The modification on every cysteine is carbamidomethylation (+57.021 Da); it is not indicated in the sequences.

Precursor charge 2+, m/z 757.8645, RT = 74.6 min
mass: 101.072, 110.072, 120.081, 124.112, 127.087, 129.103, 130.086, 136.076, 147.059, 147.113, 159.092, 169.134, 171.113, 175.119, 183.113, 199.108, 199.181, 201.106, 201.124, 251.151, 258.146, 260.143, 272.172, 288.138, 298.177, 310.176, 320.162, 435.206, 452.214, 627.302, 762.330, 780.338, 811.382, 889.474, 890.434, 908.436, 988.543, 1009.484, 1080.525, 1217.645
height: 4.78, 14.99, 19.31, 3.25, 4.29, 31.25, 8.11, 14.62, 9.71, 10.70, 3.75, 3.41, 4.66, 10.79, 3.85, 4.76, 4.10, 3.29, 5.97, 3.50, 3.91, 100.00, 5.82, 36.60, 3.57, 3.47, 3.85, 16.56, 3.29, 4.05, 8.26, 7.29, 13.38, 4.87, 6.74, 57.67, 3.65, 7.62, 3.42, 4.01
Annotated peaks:
120.08 → immonium F
129.10 → y1-H2O
130.09 → y1-NH3
136.08 → immonium Y
147.06 → a1
147.11 → y1
171.11 → int(TP-CO)
199.11 → int(TP)
258.15 → y2-H2O
260.14 → a2
288.14 → b2
320.16 → int(FAT)
435.21 → b3
627.30 → y5
811.38 → y7
890.43 → y8-H2O
908.44 → y8
1009.48 → y9
1080.53 → y10
Ranking:
1) (carb)-MLFATPPSSTYEK, confident
Chemical formula: C68H103N15O22S
Precursor mass error: +1.4 ppm
Matched intensity: 76%
Bond coverage: 7 of 12
Taxon: Homo sapiens
Observed mass: 1513.714 Da

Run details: The sample is from Homo sapiens. Conditions of this sample: strain: ZR-75-1; material: cultured breast cancer cells; health: breast carcinoma cell line; method: label-free LC-MS/MS, Q Exactive. Digestion was done with trypsin. Fragment ions were generated by HCD.